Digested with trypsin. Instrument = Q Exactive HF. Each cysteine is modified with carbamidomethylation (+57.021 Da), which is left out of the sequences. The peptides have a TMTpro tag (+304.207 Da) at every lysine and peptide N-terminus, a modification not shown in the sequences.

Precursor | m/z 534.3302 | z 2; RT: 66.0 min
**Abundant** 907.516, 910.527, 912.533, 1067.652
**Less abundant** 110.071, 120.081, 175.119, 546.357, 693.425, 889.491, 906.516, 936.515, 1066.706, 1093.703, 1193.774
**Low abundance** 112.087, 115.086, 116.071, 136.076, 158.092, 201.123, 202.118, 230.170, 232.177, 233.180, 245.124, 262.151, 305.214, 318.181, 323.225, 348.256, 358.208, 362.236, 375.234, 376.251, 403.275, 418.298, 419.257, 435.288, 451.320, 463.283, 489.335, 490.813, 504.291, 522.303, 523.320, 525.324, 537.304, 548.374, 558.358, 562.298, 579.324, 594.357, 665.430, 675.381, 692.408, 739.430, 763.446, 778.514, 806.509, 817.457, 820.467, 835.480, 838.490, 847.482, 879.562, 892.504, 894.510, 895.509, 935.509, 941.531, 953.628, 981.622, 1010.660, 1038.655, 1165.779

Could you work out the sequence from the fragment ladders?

The precursor is at m/z 534.3302, its charge is 2+, and its neutral mass is 1066.646 Da.

We read the y series from the C-terminus, starting from water plus a proton (19.018):
y1 175.119: +156.101 = R
y2 262.151: +87.032 = S
y3 375.234: +113.083 = L/I
y4 522.303: +147.069 = F
y5 579.324: +57.021 = G
y6 692.408: +113.084 = L/I
Intact peptide (MH+) less the final y ion: 375.25 = A with the terminal +304.21

Reading the b ions from the N-terminus, with a proton (1.007) as the start:
b1 376.251: +375.244 = A with the terminal +304.21
b2 489.335: +113.084 = L/I
b3 546.357: +57.022 = G
b4 693.425: +147.068 = F
b5 806.509: +113.084 = L/I
Remaining mass between the last b ion and MH+ - H2O: 243.13 = a gap that may be R + S (this step gives no order)

Matched to ALGFLSR, 1066.646 Da calc. The masses do not tell L from I, so that choice is not read from the ladders.

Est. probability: 99%
Explained peaks: precursor = 1067.652, b4 = 693.425, y1 = 175.119, b3 = 546.357, immonium F = 120.081, b5 = 806.509, b1 = 376.251, y2-NH3 = 245.124, a4 = 665.430, y6 = 692.408, y1-NH3 = 158.092, b2 = 489.335, precursor-H2O++ = 525.324, y5 = 579.324, tag ion = 305.214, y3-NH3 = 358.208, a1 = 348.256, y2 = 262.151, immonium R-NH3 = 112.087, a5 = 778.514, y6-NH3 = 675.381, y3 = 375.234, y5-NH3 = 562.298, y4 = 522.303, y4-H2O = 504.291